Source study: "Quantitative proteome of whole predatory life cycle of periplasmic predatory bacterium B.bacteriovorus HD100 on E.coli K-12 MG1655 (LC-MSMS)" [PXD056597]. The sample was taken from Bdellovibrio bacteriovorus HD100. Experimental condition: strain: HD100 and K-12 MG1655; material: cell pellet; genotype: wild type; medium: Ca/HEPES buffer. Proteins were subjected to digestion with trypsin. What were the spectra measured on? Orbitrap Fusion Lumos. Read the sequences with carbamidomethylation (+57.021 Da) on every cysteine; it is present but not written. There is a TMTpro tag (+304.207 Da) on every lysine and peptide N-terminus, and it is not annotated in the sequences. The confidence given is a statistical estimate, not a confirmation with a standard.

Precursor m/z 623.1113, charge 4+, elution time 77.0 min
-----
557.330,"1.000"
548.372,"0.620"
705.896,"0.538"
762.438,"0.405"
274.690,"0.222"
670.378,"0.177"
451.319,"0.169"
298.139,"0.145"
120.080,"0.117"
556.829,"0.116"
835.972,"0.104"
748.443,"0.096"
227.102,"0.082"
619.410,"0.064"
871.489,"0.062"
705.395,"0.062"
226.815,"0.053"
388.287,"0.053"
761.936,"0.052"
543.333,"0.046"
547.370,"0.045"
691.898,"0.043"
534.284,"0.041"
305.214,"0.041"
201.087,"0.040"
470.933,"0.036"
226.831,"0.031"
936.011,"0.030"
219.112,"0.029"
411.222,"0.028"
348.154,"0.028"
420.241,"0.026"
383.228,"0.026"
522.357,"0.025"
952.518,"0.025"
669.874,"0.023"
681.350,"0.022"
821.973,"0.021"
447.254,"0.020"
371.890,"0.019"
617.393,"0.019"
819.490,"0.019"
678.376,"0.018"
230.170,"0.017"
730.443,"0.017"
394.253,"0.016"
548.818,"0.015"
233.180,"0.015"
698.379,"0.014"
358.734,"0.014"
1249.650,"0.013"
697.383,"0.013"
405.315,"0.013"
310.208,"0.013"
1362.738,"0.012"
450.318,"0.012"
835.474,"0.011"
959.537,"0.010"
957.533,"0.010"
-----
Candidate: DNFKPEAIFAEAPK
Estimated probability: 0.99
PTMs: only the fixed ones
Monoisotopic mass: 2488.4147 Da
Precursor mass error: +0.5 ppm
Intensity explained: 81%
Cleavages seen: 12 of 13
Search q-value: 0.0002
From protein: Malonyl CoA-acyl carrier protein transacylase (fabD, Q6MLJ6)
Protein positions: 182-195
Organism: Bdellovibrio bacteriovorus
Observed mass: 2488.416 Da
Peak assignments: 120.080 [imm F], 201.087 [int. EA], 219.112 [int. FA], 227.102 [int. PE], 274.690 [y_2++], 298.139 [int. PEA], 305.214 [whole tag], 310.208 [y_3++], 348.154 [int. FAE], 411.222 [int. PEAI], 420.241 [b_1], 451.319 [y_1], 534.284 [b_2], 548.372 [y_2], 548.818 [b_4-NH3++], 557.330 [b_4++], 619.410 [y_3], 670.378 [b_6++], 681.350 [b_3], 697.383 [b_7-NH3++], 705.896 [b_7++], 730.443 [y_4-H2O], 762.438 [b_8++], 819.490 [y_5], 835.972 [b_9++], 871.489 [b_10++], 936.011 [b_11++]